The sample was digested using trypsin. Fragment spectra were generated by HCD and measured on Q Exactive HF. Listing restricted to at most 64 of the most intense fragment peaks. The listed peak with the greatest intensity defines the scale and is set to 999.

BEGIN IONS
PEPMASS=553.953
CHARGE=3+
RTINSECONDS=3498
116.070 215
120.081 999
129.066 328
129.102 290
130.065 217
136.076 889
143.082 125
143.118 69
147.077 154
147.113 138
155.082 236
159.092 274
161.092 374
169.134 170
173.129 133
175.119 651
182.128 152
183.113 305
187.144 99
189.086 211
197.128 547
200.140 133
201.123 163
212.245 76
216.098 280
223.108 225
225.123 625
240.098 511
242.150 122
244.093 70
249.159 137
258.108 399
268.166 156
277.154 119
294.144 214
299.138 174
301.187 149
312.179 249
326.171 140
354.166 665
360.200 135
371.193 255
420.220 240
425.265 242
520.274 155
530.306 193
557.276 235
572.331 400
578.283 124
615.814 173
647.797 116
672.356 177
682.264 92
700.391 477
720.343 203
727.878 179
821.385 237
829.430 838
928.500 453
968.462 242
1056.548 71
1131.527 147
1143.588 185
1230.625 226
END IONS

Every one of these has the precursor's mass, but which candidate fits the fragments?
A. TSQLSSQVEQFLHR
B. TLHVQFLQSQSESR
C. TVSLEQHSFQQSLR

Pick A, TSQLSSQVEQFLHR.

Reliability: 99%
Ion assignments: {"120.081": "F immonium", "829.430": "y6", "175.119": "y1", "700.391": "y5", "928.500": "y7", "572.331": "y4", "161.092": "a2", "312.179": "y2", "425.265": "y3", "1230.625": "y10", "189.086": "b2", "1143.588": "y9", "727.878": "y12-NH3^2+", "672.356": "y11^2+", "299.138": "b3-H2O", "615.814": "y10^2+", "520.274": "y8-NH3^2+", "1056.548": "y8"}